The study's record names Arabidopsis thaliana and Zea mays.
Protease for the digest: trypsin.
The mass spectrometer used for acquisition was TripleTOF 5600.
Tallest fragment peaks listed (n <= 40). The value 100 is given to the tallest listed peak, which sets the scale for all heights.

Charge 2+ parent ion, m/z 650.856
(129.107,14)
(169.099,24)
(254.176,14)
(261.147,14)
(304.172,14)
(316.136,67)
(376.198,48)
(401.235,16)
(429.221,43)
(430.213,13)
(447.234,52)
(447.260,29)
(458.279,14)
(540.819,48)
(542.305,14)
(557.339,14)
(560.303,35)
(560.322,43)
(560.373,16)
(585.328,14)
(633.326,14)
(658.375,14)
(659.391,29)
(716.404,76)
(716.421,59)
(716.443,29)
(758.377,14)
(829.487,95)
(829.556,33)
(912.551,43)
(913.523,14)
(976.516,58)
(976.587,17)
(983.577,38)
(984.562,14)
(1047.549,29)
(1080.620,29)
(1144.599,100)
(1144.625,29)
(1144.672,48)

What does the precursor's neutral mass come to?
1299.697 Da, which is the difference m/z − 1.00728 multiplied by 2.

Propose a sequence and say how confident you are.
  GVPAM[+15.9949]IGVLASNR - 0.99

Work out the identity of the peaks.
- 129.107: a2
- 169.099: int(PA)
- 316.136: int(PAM[+15.9949])
- 376.198: y3
- 429.221: y4-18
- 430.213: y4-17
- 447.234: y4
- 542.305: y5-18
- 560.322: y5
- 585.328: b6
- 659.391: y6
- 716.404: y7
- 829.487: y8
- 976.516: y9
- 983.577: y10-64
- 1047.549: y10
- 1080.620: y11-64
- 1144.625: y11

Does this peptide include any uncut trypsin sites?
No missed sites.

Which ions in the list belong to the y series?
y3, y4, y5, y6, y7, y8, y9, y10 and y11.